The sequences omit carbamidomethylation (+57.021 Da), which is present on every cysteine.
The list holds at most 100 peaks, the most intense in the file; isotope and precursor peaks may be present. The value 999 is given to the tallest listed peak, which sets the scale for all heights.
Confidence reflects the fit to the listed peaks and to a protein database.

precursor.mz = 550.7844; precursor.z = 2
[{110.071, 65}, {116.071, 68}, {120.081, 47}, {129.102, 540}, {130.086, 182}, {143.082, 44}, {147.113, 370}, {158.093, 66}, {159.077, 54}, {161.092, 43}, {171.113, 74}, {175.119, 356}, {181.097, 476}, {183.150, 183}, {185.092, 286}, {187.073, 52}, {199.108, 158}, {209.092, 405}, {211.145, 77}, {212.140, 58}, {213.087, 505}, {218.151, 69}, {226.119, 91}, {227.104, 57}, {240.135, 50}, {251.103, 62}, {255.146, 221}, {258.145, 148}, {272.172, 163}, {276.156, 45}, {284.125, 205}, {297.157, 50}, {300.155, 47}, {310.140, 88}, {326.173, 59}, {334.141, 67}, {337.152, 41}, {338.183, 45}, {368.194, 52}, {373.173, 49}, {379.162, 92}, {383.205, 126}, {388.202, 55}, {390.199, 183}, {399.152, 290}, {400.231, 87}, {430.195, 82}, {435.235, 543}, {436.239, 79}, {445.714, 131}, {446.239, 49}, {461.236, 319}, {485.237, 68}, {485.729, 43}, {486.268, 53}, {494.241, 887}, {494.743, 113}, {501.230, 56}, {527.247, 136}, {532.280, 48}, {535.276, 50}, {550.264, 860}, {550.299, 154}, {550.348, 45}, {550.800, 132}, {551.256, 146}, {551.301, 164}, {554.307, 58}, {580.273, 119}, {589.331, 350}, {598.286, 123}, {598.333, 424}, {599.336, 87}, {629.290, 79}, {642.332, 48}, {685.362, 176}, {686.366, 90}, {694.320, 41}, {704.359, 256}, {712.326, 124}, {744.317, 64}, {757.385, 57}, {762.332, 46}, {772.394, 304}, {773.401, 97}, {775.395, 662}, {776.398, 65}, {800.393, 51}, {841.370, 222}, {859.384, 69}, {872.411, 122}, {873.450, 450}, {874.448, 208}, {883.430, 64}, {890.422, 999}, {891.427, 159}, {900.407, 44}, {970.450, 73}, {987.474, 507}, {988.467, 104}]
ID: IPDADKANEK, 0.99
PTMs: none
Molecular formula: C46H77N13O18
Theoretical neutral mass: 1099.5510 Da
Species: Homo sapiens
Residues whose order the peaks leave open: none
Fragment annotation:
* 890.42 = y8
* 494.24 = y9^2+
* 775.40 = y7
* 129.10 = y1-18
* 987.47 = y9
* 147.11 = y1
* 589.33 = y5
* 461.24 = y4
* 399.15 = internal-PDAD
* 704.36 = y6
* 284.13 = internal-PDA
* 390.20 = y3
* 183.15 = a2
* 130.09 = y1-17
* 891.43 = y8 13C
* 258.15 = y2-18
* 527.25 = internal-PDADK
* 445.71 = y8^2+
* 598.29 = internal-PDADKA
* 872.41 = y8-18
* 494.74 = y9^2+ 13C
* 430.20 = internal-DADK
* 211.15 = b2
* 970.45 = y9-17
* 485.24 = y9-18^2+
* 776.40 = y7 13C
* 326.17 = b3
* 757.39 = y7-18
* 388.20 = y7^2+
* 373.17 = y3-17
* 276.16 = y2
* 485.73 = y9-17^2+

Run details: Taxon: Homo sapiens. Sample details: clinical group: histologically normal; time: adult; material: frontal cortex; extract: SDS-PAGE gel protein fractionation; method: gel fractionation, LTQ Orbitrap Elite; fraction: 08. Proteins were cut into peptides with trypsin. Frag. method: HCD.